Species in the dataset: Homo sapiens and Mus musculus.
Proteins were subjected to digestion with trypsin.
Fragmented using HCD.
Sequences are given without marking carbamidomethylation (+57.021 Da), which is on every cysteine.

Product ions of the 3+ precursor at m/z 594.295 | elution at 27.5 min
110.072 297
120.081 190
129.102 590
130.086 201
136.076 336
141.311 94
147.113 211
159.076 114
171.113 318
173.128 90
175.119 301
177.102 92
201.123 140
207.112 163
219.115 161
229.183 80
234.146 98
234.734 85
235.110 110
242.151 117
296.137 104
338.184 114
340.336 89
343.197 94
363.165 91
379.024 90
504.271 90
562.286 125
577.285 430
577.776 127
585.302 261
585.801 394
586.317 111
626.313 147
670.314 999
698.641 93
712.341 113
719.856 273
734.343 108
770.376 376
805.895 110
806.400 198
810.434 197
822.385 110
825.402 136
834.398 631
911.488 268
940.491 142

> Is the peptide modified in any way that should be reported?
No, nothing to report.

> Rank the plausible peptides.
LGATVADSGVGRTEEYR
Conf.: strong, 90%

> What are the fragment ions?
136.076 imm Y
171.113 b(2)
173.128 int. TV-CO
175.119 y(1)
201.123 int. TV
242.151 b(3)
338.184 y(2)
343.197 b(4)
577.285 y(10)++
670.314 y(12)++
719.856 y(13)++
770.376 y(14)++
805.895 y(15)++
806.400 y(15)++ isotope
825.402 y(16)-H2O++
834.398 y(16)++